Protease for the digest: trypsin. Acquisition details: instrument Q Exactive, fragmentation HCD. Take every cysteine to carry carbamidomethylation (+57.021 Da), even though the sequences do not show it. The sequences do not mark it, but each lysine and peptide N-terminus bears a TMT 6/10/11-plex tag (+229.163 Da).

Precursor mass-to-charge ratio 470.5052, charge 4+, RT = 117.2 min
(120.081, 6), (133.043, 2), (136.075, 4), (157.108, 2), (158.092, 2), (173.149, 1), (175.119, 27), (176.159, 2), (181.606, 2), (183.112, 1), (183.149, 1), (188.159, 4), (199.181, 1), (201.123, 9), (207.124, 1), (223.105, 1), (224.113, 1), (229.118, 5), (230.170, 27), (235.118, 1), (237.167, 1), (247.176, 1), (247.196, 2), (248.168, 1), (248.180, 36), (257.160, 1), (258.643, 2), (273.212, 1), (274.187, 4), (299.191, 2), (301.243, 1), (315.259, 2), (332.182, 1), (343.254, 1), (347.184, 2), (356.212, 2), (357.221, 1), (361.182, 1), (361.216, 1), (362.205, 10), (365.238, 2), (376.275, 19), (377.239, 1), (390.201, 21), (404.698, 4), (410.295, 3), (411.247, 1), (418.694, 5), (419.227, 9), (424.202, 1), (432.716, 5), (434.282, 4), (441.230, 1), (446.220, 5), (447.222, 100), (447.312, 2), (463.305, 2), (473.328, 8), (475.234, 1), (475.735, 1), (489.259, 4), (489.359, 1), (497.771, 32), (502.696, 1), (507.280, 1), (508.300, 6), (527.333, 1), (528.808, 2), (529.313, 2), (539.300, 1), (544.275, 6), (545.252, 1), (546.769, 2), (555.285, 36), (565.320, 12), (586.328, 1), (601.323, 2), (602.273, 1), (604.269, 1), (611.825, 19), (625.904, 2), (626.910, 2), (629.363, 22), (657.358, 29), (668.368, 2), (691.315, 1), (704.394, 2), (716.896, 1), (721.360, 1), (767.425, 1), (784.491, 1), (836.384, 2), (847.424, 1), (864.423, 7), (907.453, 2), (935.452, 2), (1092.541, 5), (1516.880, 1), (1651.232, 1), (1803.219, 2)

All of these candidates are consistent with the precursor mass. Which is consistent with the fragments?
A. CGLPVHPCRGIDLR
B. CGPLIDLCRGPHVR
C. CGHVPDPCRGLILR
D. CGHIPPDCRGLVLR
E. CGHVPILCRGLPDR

The answer is B. The counts of b and y ions that match are 6 for A, 17 for B, 4 for C, 4 for D and 4 for E.

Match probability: 99%
Labelled peaks: 133.04 = C(cam) immonium | 157.11 = y1-H2O | 158.09 = y1-NH3 | 175.12 = y1 | 201.12 = internal ID-CO | 207.12 = internal PH-CO | 229.12 = internal ID | 230.17 = intact tag | 235.12 = internal PH | 257.16 = y2-NH3 | 274.19 = y2 | 332.18 = y8 3+ | 361.22 = y6 2+ | 362.21 = a1 | 390.20 = b1 | 411.25 = y3 | 419.23 = a2 | 432.72 = y7-NH3 2+ | 441.23 = y7 2+ | 447.22 = b2 | 489.26 = y8-NH3 2+ | 497.77 = y8 2+ | 508.30 = y4 | 544.28 = b3 | 545.25 = internal DLCR | 546.77 = y9-NH3 2+ | 555.29 = y9 2+ | 565.32 = y5 | 611.83 = y10 2+ | 629.36 = a4 | 657.36 = b4 | 668.37 = y11 2+ | 704.39 = y6-NH3 | 716.90 = y12 2+ | 864.42 = y7-NH3 | 1092.54 = y9-NH3